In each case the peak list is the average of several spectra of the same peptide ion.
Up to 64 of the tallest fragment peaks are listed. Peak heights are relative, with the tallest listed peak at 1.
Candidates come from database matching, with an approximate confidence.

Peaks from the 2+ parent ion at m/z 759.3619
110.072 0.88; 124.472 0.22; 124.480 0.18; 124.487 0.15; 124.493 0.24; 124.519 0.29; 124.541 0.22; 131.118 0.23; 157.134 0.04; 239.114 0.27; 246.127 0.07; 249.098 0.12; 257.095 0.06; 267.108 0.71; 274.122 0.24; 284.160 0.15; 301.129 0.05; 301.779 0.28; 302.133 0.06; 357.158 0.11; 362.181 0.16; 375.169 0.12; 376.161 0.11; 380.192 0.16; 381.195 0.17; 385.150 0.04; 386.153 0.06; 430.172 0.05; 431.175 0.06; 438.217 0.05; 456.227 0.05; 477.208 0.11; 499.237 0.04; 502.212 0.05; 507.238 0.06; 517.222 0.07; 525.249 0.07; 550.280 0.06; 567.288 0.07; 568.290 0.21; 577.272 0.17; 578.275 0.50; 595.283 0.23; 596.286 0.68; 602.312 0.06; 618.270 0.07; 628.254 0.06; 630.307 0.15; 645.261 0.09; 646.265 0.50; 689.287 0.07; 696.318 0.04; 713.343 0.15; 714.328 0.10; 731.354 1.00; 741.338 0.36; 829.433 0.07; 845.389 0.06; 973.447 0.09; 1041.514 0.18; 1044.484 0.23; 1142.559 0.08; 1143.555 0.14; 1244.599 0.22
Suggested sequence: LC(cam)TVAQRPDTHGY
Match confidence: confident
Close rivals: none in contention
Modifications: carbamidomethylation on C2; Calculated monoisotopic mass: 1516.7093 Da; Share of listed intensity explained: 24%; Cleavages seen: 8 of 12; Protein match: Glutamate-pyruvate aminotransferase AlaC (alaC, P77434); Position in protein: 58-70; Stretches of unproven order: L1-C2, P8-D9, H11-Y13
Peak identities: 110.07 imm(H), 246.13 a2+, 274.12 b2+, 357.16 b3-H2O+, 375.17 b3+, 376.16 y3+, 456.23 b4-H2O+, 477.21 y4+, 689.29 y6+, 829.43 b7+, 845.39 y7+, 973.45 y8+, 1041.51 b9+, 1044.48 y9+, 1142.56 b10+, 1143.56 y10+, 1244.60 y11+

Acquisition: This one is from Escherichia coli. Fragmented by HCD.